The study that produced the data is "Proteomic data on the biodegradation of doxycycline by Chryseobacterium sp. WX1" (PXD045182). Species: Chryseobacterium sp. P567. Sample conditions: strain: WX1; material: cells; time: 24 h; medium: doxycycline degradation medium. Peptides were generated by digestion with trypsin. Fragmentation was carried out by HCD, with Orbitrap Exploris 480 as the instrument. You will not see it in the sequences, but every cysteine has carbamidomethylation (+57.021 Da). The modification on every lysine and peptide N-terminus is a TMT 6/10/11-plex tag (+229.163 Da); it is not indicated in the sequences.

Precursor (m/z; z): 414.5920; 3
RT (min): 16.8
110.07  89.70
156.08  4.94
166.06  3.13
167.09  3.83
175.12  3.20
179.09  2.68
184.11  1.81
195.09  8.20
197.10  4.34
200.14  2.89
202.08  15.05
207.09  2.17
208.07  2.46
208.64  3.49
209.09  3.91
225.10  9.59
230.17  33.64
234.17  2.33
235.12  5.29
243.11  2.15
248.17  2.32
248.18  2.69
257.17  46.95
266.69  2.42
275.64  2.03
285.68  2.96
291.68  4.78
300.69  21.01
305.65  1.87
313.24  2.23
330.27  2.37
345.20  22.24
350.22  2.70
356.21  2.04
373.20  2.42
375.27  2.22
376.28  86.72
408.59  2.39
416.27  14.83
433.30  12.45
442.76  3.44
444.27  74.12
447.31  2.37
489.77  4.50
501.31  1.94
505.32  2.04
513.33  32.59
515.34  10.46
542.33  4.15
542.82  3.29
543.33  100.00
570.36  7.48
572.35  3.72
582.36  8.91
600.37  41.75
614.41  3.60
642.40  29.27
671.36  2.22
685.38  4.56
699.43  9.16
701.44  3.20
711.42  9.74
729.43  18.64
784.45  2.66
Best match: ELAVSHK
Match confidence: likely
Neutral mass: 1240.754 Da
Interpreted peaks:
110.07  89.70 "Imm-H"
156.08  4.94 "n/a"
166.06  3.13 "n/a"
167.09  3.83 "n/a"
175.12  3.20 "n/a"
179.09  2.68 "n/a"
184.11  1.81 "n/a"
195.09  8.20 "n/a"
197.10  4.34 "internal SH-CO"
200.14  2.89 "n/a"
202.08  15.05 "n/a"
207.09  2.17 "internal SH-H2O"
208.07  2.46 "n/a"
208.64  3.49 "n/a"
209.09  3.91 "n/a"
225.10  9.59 "internal SH"
230.17  33.64 "cleaved tag"
234.17  2.33 "n/a"
235.12  5.29 "n/a"
243.11  2.15 "n/a"
248.17  2.32 "n/a"
248.18  2.69 "n/a"
257.17  46.95 "y2(2+)"
266.69  2.42 "n/a"
275.64  2.03 "n/a"
285.68  2.96 "n/a"
291.68  4.78 "y3-H2O(2+)"
300.69  21.01 "y3(2+)"
305.65  1.87 "n/a"
313.24  2.23 "n/a"
330.27  2.37 "n/a"
345.20  22.24 "n/a"
350.22  2.70 "y4(2+)"
356.21  2.04 "n/a"
373.20  2.42 "n/a"
375.27  2.22 "n/a"
376.28  86.72 "y1"
408.59  2.39 "precursor-H2O(3+)"
416.27  14.83 "n/a"
433.30  12.45 "n/a"
442.76  3.44 "n/a"
444.27  74.12 "n/a"
447.31  2.37 "n/a"
489.77  4.50 "n/a"
501.31  1.94 "n/a"
505.32  2.04 "n/a"
513.33  32.59 "y2"
515.34  10.46 "a3"
542.33  4.15 "n/a"
542.82  3.29 "n/a"
543.33  100.00 "b3"
570.36  7.48 "n/a"
572.35  3.72 "n/a"
582.36  8.91 "y3-H2O"
600.37  41.75 "y3"
614.41  3.60 "a4"
642.40  29.27 "b4"
671.36  2.22 "n/a"
685.38  4.56 "n/a"
699.43  9.16 "y4"
701.44  3.20 "a5"
711.42  9.74 "b5-H2O"
729.43  18.64 "b5"
784.45  2.66 "n/a"